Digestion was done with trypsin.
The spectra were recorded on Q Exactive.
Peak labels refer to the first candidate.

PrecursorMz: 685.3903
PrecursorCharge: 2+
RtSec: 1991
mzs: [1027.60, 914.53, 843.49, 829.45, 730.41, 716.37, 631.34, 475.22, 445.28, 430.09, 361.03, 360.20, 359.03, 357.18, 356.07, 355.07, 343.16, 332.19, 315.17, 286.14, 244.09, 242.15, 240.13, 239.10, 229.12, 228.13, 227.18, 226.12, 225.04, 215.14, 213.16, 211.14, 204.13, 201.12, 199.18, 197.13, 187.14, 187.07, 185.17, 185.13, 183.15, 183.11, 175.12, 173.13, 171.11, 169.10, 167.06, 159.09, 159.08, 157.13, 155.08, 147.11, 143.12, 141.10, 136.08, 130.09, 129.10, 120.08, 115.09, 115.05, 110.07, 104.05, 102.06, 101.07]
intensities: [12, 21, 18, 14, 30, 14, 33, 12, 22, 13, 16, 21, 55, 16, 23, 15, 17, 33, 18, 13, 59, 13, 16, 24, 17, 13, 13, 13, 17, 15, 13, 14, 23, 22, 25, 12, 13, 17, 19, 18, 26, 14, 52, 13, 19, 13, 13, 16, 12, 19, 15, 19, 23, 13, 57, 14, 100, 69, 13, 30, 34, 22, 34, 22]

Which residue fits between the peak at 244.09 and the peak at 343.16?
A residue mass of 99.07, that of valine (V), matches the observed gap of 99.07.

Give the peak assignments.
129.10: y1-H2O+
244.09: b3+
102.06: Imm-E
332.19: y4+
631.34: y7+
115.05: b2+
730.41: y8+
204.13: y2+
445.28: y5+
914.53: y10+
147.11: y1+
315.17: y4-NH3+
343.16: b4+
357.18: int(GELG)
130.09: y1-NH3+
286.14: int(GEV)
242.15: int(LGA)

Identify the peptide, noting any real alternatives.
GGEVLALVGELGAGK [99%]

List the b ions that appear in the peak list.
b2, b3 and b4.